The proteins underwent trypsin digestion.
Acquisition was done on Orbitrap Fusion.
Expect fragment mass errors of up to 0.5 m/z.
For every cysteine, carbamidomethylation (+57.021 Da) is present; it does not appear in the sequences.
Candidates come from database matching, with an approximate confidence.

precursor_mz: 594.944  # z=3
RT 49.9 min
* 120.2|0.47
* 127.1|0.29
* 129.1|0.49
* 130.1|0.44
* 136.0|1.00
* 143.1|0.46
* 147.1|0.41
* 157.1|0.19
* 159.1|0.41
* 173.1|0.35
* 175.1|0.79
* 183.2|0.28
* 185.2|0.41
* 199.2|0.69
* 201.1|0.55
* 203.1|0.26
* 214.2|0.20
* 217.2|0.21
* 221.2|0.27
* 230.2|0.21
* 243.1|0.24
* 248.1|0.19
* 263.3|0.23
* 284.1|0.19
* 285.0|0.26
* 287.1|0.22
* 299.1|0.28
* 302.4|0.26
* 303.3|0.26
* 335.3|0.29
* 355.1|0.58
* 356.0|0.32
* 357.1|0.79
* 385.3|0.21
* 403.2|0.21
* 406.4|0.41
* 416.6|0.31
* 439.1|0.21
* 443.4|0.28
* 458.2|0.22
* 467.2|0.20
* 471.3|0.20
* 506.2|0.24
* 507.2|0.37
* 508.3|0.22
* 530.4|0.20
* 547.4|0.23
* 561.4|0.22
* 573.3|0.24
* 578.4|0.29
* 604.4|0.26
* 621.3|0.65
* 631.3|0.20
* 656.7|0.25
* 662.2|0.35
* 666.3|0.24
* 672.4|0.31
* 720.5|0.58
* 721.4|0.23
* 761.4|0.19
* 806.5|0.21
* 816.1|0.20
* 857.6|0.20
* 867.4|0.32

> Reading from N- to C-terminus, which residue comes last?
Lysine [K].

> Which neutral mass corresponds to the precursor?
First m/z − 1.00728, then × 3: 1781.810 Da.

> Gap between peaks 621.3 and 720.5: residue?
The separation is 99.2, consistent with valine (V) at residue mass 99.1.

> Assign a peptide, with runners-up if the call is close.
TGYTTYDGGFVNTASTK - 99%

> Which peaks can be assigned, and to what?
- 136.0: Imm-Y
- 621.3: y6
- 720.5: y7
- 129.1: y1-H2O
- 120.2: Imm-F
- 147.1: y1
- 159.1: b2
- 406.4: y4
- 507.2: y5
- 867.4: y8
- 335.3: y3
- 604.4: y6-NH3
- 506.2: b5-H2O
- 721.4: y7 iso1
- 230.2: y2-H2O
- 248.1: y2

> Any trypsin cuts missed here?
Count: 0.

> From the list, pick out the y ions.
y1, y2, y3, y4, y5, y6, y7 and y8.

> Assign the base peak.
The peak at m/z 136.0 is Imm-Y: the immonium ion of tyrosine.